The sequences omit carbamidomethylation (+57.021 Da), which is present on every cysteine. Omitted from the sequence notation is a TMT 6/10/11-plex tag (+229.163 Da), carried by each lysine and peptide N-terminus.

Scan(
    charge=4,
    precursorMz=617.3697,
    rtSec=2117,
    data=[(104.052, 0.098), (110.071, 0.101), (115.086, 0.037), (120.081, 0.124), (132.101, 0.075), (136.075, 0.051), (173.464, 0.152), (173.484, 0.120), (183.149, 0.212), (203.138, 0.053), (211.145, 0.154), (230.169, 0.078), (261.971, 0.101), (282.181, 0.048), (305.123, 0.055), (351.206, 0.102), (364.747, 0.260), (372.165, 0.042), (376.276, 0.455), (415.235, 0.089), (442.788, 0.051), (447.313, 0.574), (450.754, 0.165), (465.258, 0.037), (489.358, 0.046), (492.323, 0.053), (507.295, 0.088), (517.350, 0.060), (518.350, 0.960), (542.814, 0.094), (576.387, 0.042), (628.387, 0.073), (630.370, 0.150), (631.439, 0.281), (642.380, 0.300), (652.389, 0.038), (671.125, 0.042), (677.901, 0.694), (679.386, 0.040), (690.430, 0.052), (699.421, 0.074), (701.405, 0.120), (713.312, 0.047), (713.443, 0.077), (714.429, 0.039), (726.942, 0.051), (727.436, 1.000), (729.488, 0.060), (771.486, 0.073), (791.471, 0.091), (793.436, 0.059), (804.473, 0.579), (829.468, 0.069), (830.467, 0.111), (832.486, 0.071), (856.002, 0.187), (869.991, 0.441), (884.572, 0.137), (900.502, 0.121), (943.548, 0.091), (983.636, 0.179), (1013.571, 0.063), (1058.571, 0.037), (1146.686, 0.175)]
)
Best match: VLTEVIVYHAVPGMPLAAK
Posterior probability: 99%
Alternative assignments: none close
Mods: only the fixed ones
Chemical formula: C110[13C]8H194N24[15N]2O28S
Error: +0.5 ppm
Protein match: FAS1 domain-containing protein (CHLRE_06g278170v5, A0A2K3DP33)
Location: 119-137
Species: Chlamydomonas reinhardtii
Neutral mass: 2465.450 Da
Order taken from the database: V1-V5, P12-G13
Marked peaks: M immonium 104.052, H immonium 110.071, Y immonium 136.075, int(PL-CO) 183.149, int(PL) 211.145, intact tag 230.169, int(PLA) 282.181, y5++ 364.747, int(YHA) 372.165, y1 376.276, y2 447.313, y3 518.350, y4 631.439, b9++ 642.380, b10++ 677.901, b11++ 727.436, b5 771.486, b13++ 804.473, b14++ 869.991, b6 884.572, b7 983.636, b8 1146.686

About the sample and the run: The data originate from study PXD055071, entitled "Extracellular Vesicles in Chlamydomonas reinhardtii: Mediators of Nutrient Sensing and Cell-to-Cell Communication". Material from Chlamydomonas reinhardtii was analysed. Conditions of this sample: material: extracellular vesicles from culture medium. Proteins were digested with trypsin. MS2 spectra: HCD, acquired on Orbitrap Fusion.